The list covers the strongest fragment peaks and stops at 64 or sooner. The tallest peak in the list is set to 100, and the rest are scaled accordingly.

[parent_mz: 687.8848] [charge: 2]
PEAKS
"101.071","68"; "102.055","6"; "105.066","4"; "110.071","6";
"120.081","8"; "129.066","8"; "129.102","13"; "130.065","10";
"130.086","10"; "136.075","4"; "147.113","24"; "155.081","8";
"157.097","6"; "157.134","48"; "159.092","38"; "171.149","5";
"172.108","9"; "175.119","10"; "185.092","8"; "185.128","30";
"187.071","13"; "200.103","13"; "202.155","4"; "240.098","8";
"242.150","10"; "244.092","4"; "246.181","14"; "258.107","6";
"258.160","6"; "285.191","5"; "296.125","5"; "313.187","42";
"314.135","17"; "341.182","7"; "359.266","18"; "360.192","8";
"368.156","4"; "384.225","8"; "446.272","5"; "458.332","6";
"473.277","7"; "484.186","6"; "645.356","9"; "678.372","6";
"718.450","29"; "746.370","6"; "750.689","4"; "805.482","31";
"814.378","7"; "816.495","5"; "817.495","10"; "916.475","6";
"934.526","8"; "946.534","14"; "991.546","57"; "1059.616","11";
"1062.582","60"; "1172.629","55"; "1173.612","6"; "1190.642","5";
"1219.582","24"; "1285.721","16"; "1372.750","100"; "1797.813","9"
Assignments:
m/z 101.071: Imm-Q
m/z 102.055: Imm-E
m/z 129.066: internal-AG
m/z 129.102: y1-H2O
m/z 130.086: y1-NH3
m/z 136.075: Imm-Y
m/z 147.113: y1
m/z 157.097: internal-SP-CO
m/z 157.134: a2
m/z 172.108: internal-QA-CO
m/z 185.092: internal-SP
m/z 185.128: b2
m/z 187.071: internal-GE
m/z 200.103: internal-QA
m/z 240.098: internal-AGE-H2O
m/z 242.150: internal-LQ
m/z 246.181: y2
m/z 258.107: internal-AGE
m/z 285.191: a3
m/z 296.125: internal-ESP-H2O
m/z 313.187: b3
m/z 314.135: internal-ESP
m/z 359.266: y3
m/z 360.192: internal-PYV
m/z 384.225: b4
m/z 458.332: y4
m/z 473.277: internal-PYVL
m/z 718.450: y6
m/z 805.482: y7
m/z 934.526: y8
m/z 991.546: y9
m/z 1062.582: y10
m/z 1172.629: y11-H2O
m/z 1173.612: y11-NH3
m/z 1190.642: y11
m/z 1285.721: y12-H2O
Rank 1: ALQAGESPYVLVK
Confidence: 99%
Mass error: -0.3 ppm; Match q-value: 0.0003; Species: Nematostella vectensis; Observed mass: 1373.755 Da

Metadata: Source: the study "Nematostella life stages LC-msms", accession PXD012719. Species of origin: Nematostella vectensis. Proteolytic enzyme: trypsin. Mass spectrometer: Q Exactive. Fragments with a clear isotope pattern were recalculated as singly charged ions.